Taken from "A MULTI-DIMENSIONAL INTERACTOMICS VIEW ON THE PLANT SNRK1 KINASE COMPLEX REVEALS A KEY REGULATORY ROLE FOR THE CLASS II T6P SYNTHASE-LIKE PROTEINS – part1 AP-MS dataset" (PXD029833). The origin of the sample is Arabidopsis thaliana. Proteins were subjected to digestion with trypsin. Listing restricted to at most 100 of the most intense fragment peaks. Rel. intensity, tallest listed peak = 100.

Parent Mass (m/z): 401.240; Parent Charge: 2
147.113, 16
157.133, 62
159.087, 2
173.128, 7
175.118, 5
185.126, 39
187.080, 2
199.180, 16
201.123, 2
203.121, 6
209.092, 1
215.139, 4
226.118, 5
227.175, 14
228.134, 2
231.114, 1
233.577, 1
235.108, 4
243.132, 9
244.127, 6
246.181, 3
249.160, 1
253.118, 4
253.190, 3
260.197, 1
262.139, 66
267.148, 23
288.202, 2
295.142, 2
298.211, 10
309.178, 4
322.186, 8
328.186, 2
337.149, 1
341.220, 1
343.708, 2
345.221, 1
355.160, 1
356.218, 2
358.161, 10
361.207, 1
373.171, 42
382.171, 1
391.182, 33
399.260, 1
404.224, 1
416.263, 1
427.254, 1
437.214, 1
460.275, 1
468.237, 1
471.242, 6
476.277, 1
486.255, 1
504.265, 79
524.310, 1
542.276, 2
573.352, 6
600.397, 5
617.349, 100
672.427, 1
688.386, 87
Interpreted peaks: 147.113 = y1 +K | 262.139 = y2 +D | 391.182 = y3 +E | 504.265 = y4 +L | 617.349 = y5 +I | 309.178 = y5^2+ | 688.386 = y6 +A | 185.126 = b2 +LA | 298.211 = b3 +I | 244.127 = y2-H2O | 373.171 = y3-H2O | 486.255 = y4-H2O | 157.133 = a2 | 199.180 = int(IL-CO) | 215.139 = int(LE-CO) | 227.175 = int(IL) | 243.132 = int(LE) | 356.218 = int(ILE) | 358.161 = int(LED) | 427.254 = int(AILE) | 471.242 = int(ILED)
First choice: LAILEDK
How sure: confident
PTMs: none | Formula: C36H64N8O12 | Monoisotopic mass: 800.4644 Da | Explained intensity: 83% | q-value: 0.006 | Measured neutral mass: 800.465 Da | Order not shown by the fragments: none